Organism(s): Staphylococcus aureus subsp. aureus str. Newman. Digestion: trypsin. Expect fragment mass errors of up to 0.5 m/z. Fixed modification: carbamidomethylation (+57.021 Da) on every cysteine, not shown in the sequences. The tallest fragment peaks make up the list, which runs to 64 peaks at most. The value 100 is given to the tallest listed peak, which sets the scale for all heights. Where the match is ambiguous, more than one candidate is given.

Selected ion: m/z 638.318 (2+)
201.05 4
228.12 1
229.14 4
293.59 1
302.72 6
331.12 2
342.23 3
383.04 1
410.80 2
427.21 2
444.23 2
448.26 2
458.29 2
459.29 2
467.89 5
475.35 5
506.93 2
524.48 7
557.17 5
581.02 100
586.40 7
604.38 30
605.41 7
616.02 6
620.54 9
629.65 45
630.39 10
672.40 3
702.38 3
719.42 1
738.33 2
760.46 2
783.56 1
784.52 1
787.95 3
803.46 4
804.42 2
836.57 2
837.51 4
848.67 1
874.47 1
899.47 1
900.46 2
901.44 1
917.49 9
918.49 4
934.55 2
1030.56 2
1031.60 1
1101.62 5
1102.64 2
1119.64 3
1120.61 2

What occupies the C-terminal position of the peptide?
R (arginine).

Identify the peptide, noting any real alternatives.
1) DLINTDEGSRR 99%

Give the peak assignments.
m/z 229.14: b2
m/z 302.72: y5²⁺
m/z 342.23: b3
m/z 410.80: y7²⁺
m/z 458.29: y4-NH3
m/z 467.89: y8²⁺
m/z 475.35: y4
m/z 524.48: y9²⁺
m/z 581.02: y10²⁺
m/z 586.40: y5-H2O
m/z 604.38: y5
m/z 605.41: y5 isotope
m/z 629.65: parent-H2O²⁺
m/z 672.40: b6
m/z 702.38: y6-NH3
m/z 803.46: y7-NH3
m/z 804.42: y7-NH3 isotope
m/z 917.49: y8-NH3 or a9
m/z 1030.56: y9-NH3
m/z 1031.60: y9-NH3 isotope
m/z 1101.62: b10
m/z 1102.64: b10 isotope